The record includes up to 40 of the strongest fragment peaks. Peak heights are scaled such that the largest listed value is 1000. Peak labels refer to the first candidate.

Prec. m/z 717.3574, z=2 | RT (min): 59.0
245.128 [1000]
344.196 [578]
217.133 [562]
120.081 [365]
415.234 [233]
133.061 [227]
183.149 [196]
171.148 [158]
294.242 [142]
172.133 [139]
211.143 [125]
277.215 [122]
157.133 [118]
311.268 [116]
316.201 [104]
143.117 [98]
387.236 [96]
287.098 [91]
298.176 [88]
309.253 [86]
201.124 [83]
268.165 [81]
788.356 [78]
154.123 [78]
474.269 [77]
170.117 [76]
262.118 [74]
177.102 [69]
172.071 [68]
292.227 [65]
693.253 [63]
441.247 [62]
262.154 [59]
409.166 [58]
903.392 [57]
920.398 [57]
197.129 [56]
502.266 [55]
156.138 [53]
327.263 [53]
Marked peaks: 133.061 is y1 +N, 920.398 is y9, 268.165 is b3 +AVP, 415.234 is b4 +F, 287.098 is y3-H2O, 693.253 is y7-NH3, 903.392 is y9-NH3, 143.117 is a2, 387.236 is a4, 298.176 is internal-PIS, 344.196 is internal-VPF, 441.247 is internal-PFVP, 502.266 is internal-PISGF, 120.081 is immonium F
Call: AVPFVPISGFNGDN, probability 0.75 / anything else, probability 0.25
Neutral mass: 1432.700 Da

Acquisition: Sample conditions: material: conidial surface peptides (trypsin shaving); medium: potato dextrose agar. Enzyme: trypsin. Spectra were acquired on Q Exactive HF.